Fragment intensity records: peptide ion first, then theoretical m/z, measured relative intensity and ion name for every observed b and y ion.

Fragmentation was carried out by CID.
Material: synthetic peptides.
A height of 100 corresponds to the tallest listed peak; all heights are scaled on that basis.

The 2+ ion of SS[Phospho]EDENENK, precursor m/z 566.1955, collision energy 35
255.038 14 b2+
261.156 54 y2+
317.146 1 y5++
384.080 19 b3+
390.198 17 y3+
439.180 12 y7++
499.107 51 b4+
504.241 100 y4+
522.680 51 y8++
628.150 29 b5+
633.284 62 y5+
742.193 11 b6+
748.311 74 y6+
871.235 21 b7+
877.353 38 y7+
985.278 10 b8+
1044.352 4 y8+

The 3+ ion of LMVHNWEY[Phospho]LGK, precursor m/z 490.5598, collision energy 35
245.132 5 b2+
317.218 1 y3+
391.194 3 b6++
438.189 2 y6++
455.716 5 b7++
481.259 11 b4+
560.248 9 y4+
563.740 4 y8++
577.230 2 b8++
595.302 3 b5+
613.274 100 y9++
678.794 19 y10++
689.291 4 y5+
781.381 1 b6+
989.413 2 y7+

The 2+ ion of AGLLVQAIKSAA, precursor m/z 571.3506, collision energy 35
242.150 2 b3+
248.124 3 y3+
355.234 5 b4+
376.219 12 y4+
447.792 6 b9++
450.779 2 y9++
454.302 11 b5+
489.303 6 y5+
491.308 27 b10++
507.321 4 y10++
526.827 100 b11++
535.832 18 y11++
560.340 9 y6+
582.361 2 b6+
653.398 6 b7+
688.399 11 y7+
766.482 15 b8+
787.467 6 y8+
894.577 10 b9+
900.551 2 y9+
981.609 9 b10+
1052.646 2 b11+

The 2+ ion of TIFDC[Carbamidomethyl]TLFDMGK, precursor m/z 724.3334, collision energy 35
215.139 4 b2+
335.175 7 y3+
362.207 3 b3+
450.202 13 y4+
477.234 5 b4+
486.220 3 y8++
597.270 18 y5+
617.268 100 y10++
637.265 5 b5+
673.810 3 y11++
710.354 14 y6+
738.313 2 b6+
811.402 14 y7+
851.397 6 b7+
971.432 21 y8+
998.465 6 b8+
1086.459 19 y9+
1113.492 7 b9+
1233.528 68 y10+
1244.533 7 b10+
1301.554 2 b11+

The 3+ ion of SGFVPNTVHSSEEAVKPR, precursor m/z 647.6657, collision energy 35
292.129 9 b3+
391.198 4 b4+
727.373 2 y13++
775.900 100 y14++
825.434 9 y15++
898.968 2 y16++